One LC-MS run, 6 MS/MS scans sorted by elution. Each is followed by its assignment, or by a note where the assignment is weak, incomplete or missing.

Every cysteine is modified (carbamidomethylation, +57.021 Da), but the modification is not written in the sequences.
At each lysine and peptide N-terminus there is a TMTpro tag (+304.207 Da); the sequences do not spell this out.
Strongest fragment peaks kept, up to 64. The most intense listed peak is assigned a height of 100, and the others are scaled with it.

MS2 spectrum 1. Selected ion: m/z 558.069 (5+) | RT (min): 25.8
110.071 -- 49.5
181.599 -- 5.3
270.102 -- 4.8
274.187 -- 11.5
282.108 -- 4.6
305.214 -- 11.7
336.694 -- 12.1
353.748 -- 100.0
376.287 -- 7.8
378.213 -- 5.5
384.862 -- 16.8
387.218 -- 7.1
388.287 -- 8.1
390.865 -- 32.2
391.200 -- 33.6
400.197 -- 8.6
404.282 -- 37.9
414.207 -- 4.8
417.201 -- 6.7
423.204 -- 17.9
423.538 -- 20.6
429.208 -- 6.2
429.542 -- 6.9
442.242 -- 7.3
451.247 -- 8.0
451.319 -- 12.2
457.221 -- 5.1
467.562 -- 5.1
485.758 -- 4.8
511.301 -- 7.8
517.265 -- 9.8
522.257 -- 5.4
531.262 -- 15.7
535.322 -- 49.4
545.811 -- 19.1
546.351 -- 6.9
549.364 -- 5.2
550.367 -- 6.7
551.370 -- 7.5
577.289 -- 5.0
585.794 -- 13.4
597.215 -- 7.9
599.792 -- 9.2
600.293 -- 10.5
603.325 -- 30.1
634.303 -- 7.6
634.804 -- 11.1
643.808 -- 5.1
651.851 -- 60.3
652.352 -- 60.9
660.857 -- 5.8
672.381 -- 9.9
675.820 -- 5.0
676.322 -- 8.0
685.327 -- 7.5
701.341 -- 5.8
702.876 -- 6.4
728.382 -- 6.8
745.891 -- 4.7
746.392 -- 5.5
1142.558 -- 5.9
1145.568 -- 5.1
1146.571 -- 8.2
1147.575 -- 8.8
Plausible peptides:
1. VMHTQCHSTPDS[Phospho]AEDVRK [fairly high, 95%]
Modified residues: phosphorylation on S12; Molecular formula: C100[13C]14H187N30[15N]4O40PS2; Calculated mass: 2785.3174 Da; Taxon: Mus musculus; Stretches of unproven order: P10-S12, A13-D15, V16-R17
Peak annotations: 110.071 = immonium H | 305.214 = tag ion | 336.694 = b3^2 | 353.748 = y3^2 | 376.287 = a1 | 378.213 = b4-18^2 | 387.218 = b4^2 | 400.197 = b7^3 | 404.282 = b1 | 429.208 = b8^3 | 429.542 = b8^3 isotope | 442.242 = b5-18^2 | 451.247 = b5^2 | 451.319 = y1 | 467.562 = y9^3 | 511.301 = y6^2 | 522.257 = b6-18^2 | 531.262 = b6^2 | 535.322 = b2 | 545.811 = y7-98^2 | 585.794 = y7-18^2 | 599.792 = b7^2 | 600.293 = b7^2 isotope | 603.325 = y8-98^2 | 634.303 = b8-18^2 | 634.804 = b8-18^2 isotope | 651.851 = y9-98^2 | 652.352 = y9-98^2 isotope | 672.381 = b3 | 745.891 = y11-98^2 | 746.392 = y11-98^2 isotope

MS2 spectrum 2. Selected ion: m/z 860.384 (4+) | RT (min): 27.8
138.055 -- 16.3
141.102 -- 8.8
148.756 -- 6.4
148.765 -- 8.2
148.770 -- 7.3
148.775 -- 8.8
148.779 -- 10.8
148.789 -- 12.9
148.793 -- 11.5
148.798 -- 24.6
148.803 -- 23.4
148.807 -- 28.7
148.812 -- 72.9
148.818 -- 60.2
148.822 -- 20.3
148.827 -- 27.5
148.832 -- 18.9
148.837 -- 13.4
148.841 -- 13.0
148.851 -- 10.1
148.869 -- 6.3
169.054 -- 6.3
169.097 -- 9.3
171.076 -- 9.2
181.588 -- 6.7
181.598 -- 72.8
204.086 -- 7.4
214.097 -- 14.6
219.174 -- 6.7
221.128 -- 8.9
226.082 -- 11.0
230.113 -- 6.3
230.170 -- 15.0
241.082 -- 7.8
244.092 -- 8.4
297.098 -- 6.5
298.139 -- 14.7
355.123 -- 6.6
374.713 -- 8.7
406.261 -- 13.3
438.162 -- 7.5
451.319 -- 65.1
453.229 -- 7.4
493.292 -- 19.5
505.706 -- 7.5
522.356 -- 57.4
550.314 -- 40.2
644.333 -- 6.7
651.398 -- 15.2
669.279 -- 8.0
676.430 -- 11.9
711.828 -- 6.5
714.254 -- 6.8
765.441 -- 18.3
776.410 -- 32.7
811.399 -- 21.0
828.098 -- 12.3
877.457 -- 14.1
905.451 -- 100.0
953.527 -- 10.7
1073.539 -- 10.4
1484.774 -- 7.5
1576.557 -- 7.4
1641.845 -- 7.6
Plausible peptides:
1. TSGPEEPAENQEETENEET[Phospho]STNEAK [low, 40%]
2. TSGPEEPAENQEET[Phospho]ENEETSTNEAK [very low, 35%]
3. TSGPEEPAENQEETENEETS[Phospho]TNEAK [very low, 5%]
Taxon: Mus musculus
Peak annotations (best match): 298.139 = internal EPA | 374.713 = y4-17^2 | 406.261 = b1 | 451.319 = y1 | 493.292 = b2 | 522.356 = y2 | 550.314 = b3 | 651.398 = y3 | 669.279 = internal PAENQE | 765.441 = y4 | 776.410 = b5 | 877.457 = a6 | 905.451 = b6 | 953.527 = y6 | 1073.539 = b8

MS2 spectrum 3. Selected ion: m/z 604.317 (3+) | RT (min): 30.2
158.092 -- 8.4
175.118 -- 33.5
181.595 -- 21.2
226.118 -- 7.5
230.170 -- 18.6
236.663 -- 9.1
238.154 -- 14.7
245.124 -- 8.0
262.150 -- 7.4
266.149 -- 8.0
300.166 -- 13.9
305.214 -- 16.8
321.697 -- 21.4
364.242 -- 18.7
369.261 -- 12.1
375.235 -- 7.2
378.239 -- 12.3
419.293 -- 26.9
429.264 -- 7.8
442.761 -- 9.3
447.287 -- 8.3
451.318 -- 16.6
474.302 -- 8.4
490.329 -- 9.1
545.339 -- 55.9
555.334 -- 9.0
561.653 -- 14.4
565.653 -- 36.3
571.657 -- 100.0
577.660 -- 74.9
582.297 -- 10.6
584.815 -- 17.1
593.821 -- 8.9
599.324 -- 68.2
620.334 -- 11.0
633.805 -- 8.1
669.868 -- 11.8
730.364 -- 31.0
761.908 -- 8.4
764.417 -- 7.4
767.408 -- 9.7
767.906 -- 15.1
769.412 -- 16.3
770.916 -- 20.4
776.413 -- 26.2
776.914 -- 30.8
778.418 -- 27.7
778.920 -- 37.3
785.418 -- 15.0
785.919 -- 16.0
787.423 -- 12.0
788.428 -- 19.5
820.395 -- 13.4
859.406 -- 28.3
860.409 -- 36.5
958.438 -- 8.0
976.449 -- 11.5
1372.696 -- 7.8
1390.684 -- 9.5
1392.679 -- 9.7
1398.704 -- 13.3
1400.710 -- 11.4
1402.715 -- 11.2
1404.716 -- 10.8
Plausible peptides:
1. KSS[Phospho]CDAVLSR [medium, 80%]
2. KS[Phospho]SCDAVLSR [very low, 15%]
Taxon: Mus musculus
Peak annotations (best match): 158.092 = y1-17 | 175.118 = y1 | 245.124 = y2-17 | 262.150 = y2 | 305.214 = tag ion | 369.261 = b1^2 | 375.235 = y3 | 447.287 = b3-98^2 | 474.302 = y4 | 545.339 = y5 | 571.657 = prec-98^3 | 584.815 = b5-98^2 | 620.334 = b6-98^2 | 633.805 = b5^2 | 669.868 = b7-98^2 | 820.395 = y7 | 976.449 = y9-98

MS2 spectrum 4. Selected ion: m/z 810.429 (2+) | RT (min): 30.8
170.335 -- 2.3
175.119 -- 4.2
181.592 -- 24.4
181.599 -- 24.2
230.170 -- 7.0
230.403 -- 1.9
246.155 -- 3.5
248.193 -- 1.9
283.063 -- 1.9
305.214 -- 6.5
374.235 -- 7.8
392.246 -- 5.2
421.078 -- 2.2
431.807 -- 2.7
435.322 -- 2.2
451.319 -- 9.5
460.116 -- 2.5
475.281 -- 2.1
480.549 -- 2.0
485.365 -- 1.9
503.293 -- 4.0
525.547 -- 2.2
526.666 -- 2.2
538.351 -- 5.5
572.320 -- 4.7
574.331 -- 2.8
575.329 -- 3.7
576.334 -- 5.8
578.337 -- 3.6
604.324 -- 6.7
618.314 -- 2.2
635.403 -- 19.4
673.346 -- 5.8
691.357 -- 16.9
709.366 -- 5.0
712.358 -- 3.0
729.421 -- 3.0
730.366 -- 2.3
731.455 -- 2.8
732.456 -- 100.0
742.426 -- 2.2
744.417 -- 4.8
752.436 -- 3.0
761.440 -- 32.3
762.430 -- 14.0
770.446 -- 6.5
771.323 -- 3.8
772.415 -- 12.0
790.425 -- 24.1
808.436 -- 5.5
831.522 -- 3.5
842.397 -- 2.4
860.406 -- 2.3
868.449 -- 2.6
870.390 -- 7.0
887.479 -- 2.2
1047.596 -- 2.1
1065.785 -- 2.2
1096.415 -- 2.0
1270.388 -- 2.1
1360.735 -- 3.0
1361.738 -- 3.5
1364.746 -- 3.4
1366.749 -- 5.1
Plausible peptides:
1. ST[Phospho]ESVPPSK [medium, 80%]
2. S[Phospho]TESVPPSK [very low, 15%]
Taxon: Mus musculus
Peak annotations (best match): 305.214 = tag ion | 392.246 = b1 | 451.319 = y1 | 475.281 = b2-98 | 538.351 = y2 | 604.324 = b3-98 | 635.403 = y3 | 691.357 = b4-98 | 732.456 = y4 | 761.440 = prec-98^2 | 771.323 = b4-18 | 790.425 = b5-98 | 831.522 = y5 | 870.390 = b5-18 | 887.479 = b6-98 | 1047.596 = y7

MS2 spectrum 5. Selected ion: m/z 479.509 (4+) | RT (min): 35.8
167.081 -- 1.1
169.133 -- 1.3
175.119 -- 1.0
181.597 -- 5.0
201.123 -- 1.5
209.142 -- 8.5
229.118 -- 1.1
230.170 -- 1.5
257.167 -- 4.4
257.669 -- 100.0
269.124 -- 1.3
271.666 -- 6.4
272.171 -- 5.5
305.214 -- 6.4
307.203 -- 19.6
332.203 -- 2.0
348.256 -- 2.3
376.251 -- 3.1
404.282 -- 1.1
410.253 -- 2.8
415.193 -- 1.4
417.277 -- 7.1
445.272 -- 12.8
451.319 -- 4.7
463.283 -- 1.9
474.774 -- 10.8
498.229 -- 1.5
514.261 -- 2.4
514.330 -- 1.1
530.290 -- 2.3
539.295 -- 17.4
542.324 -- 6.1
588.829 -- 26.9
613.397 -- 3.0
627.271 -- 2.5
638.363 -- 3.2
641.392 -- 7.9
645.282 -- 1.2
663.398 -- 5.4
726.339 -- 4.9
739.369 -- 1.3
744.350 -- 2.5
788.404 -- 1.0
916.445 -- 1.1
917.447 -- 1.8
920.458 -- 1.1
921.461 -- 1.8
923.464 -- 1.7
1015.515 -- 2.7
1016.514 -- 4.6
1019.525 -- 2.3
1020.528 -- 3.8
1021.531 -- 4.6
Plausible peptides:
1. AS[Phospho]PVVEERPDK [high, 99%]
Modified residues: phosphorylation on S2; Molecular formula: C68[13C]14H138N17[15N]4O28P; Calculated mass: 1914.0109 Da; Stretches of unproven order: S2-P3, P9-D10
Peak annotations: 305.214 = tag ion | 332.203 = y3^2 | 348.256 = a1 | 376.251 = b1 | 410.253 = y4^2 | 415.193 = internal EER | 445.272 = b2-98 | 451.319 = y1 | 474.774 = y5^2 | 498.229 = internal ERPD | 514.261 = internal VEER | 530.290 = y6-18^2 | 539.295 = y6^2 | 542.324 = b3-98 | 588.829 = y7^2 | 638.363 = y8^2 | 641.392 = b4-98 | 663.398 = y3 | 739.369 = b4

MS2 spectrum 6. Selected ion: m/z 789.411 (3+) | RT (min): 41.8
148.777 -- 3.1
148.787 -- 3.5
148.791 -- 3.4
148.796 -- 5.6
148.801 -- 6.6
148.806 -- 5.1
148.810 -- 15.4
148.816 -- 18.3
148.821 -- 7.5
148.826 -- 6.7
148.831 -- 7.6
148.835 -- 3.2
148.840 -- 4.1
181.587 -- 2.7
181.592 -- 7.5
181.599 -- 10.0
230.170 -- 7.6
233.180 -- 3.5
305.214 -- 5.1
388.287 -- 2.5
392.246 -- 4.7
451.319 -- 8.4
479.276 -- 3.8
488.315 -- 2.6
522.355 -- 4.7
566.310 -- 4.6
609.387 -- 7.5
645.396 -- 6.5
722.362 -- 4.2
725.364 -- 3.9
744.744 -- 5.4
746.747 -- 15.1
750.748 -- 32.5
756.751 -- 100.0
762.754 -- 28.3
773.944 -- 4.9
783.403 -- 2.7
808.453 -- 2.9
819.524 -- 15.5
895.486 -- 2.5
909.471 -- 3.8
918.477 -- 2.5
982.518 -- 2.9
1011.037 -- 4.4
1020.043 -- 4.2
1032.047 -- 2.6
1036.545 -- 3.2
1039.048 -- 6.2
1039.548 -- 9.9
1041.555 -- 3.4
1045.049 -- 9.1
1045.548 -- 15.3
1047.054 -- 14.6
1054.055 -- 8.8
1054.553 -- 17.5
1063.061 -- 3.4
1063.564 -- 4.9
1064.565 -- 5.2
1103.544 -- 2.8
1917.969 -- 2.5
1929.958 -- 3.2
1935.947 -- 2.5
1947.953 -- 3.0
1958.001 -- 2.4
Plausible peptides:
1. SSSSS[Phospho]QESLNRPLSAK [fairly high, 90%]
2. SSSS[Phospho]SQESLNRPLSAK [very low, 10%]
Modified residues: phosphorylation on S5; Molecular formula: C83[13C]14H167N24[15N]4O37P; Calculated mass: 2365.2136 Da; Taxon: Mus musculus; Stretches of unproven order: S4-S5, Q6-E7, S8-N10, P12-L13
Peak annotations (best match): 305.214 = tag ion | 392.246 = b1 | 451.319 = y1 | 479.276 = b2 | 488.315 = y6^2 | 522.355 = y2 | 566.310 = b3 | 609.387 = y3 | 645.396 = y9^2 | 722.362 = b5-98 | 725.364 = b11-98^2 | 756.751 = prec-98^3 | 773.944 = y11^2 | 783.403 = prec-18^3 | 808.453 = y12-98^2 | 819.524 = y5 | 895.486 = y14-98^2 | 909.471 = b15-98^2

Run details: The sample was sourced from Mus musculus. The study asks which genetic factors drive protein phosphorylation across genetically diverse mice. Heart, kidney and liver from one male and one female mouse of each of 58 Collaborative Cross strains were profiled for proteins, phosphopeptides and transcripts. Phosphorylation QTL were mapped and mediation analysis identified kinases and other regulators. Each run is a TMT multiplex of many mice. Conditions of this sample: strain: Collaborative Cross strains (mixed in multiplex); material: heart; treatment: fasted 6 hours; extract: Fe-NTA phosphopeptide enrichment; multiplexed samples: male and female mice of 58 Collaborative Cross strains plus pooled reference. Protein cleavage by trypsin. Frag. method: HCD.